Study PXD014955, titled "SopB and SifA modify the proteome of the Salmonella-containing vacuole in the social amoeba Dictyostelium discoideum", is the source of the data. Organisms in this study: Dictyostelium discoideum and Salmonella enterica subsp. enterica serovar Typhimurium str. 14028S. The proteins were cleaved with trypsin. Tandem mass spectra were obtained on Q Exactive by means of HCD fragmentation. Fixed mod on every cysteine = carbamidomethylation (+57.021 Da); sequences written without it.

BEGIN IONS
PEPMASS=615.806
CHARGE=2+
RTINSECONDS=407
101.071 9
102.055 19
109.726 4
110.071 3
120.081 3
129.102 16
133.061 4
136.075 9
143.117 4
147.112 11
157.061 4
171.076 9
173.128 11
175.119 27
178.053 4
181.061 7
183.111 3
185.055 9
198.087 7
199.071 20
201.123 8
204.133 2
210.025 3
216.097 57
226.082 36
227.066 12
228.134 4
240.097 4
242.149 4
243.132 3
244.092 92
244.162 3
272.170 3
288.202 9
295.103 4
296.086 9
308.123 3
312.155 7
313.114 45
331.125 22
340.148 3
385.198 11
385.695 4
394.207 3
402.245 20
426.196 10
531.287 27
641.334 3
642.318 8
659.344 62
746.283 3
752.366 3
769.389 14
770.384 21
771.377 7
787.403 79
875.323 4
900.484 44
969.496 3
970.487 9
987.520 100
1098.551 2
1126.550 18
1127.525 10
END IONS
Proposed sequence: NESLQQENIR (prob. 99%)
PTMs: none
Molecular formula: C49H83N17O20
Calculated monoisotopic mass: 1229.6000 Da
Matched intensity: 79%
Bonds covered: 8 of 9
Organism: Dictyostelium discoideum
Precursor neutral mass: 1229.597 Da
Residues whose order the peaks leave open: N1-E2
Fragment assignments: {"immonium Q": 101.07, "immonium E": 102.06, "SL-28 internal": 173.13, "y1": 175.12, "SL-18 internal": 183.11, "SL internal": 201.12, "a2": 216.10, "b2-18": 226.08, "b2-17": 227.07, "NI internal": 228.13, "LQ internal": 242.15, "b2": 244.09, "y2": 288.20, "b3-18": 313.11, "b3": 331.13, "y6-18^2": 385.20, "y6-17^2": 385.70, "y6^2": 394.21, "y3": 402.25, "b4-18": 426.20, "y4": 531.29, "y5-18": 641.33, "y5-17": 642.32, "y5": 659.34, "y6-18": 769.39, "y6-17": 770.38, "y6": 787.40, "y7": 900.48, "y8-17": 970.49, "y8": 987.52, "y9-18": 1098.55}